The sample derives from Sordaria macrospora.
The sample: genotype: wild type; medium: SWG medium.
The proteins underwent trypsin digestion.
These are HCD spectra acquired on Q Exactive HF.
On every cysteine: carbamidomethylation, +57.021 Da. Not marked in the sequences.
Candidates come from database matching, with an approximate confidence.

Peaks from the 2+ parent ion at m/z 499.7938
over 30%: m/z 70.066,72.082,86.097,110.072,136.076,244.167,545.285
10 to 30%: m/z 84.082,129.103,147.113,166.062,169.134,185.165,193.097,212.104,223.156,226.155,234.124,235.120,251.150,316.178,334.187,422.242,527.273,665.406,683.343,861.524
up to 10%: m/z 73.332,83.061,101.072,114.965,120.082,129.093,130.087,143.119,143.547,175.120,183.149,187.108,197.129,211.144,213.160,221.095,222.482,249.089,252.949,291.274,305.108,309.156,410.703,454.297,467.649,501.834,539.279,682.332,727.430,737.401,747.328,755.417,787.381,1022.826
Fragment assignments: y1 = 147.113, y2 = 244.167, y4 = 454.297, y6 = 665.406, y8 = 861.524, b2 = 235.120, b3 = 334.187, b5 = 545.285, b7 = 755.417, y1-H2O = 129.103, y1-NH3 = 130.087, y2-H2O = 226.155, b3-H2O = 316.178, b5-H2O = 527.273, a7 = 727.430, internal PV-CO = 169.134, internal PL-CO = 183.149, internal PV = 197.129, internal PL = 211.144, internal PN = 212.104, internal PNP = 309.156, internal PNPL = 422.242, immonium P = 70.066, immonium V = 72.082, immonium K-NH3 = 84.082, immonium L/I = 86.097, immonium H = 110.072
First choice: HPVPNPLPK
Reliability: firm, 99%
Chemical formula: C47H75N13O11
Theoretical neutral mass: 997.5709 Da
Bonds covered: 6 of 8
Protein's organism: Sordaria macrospora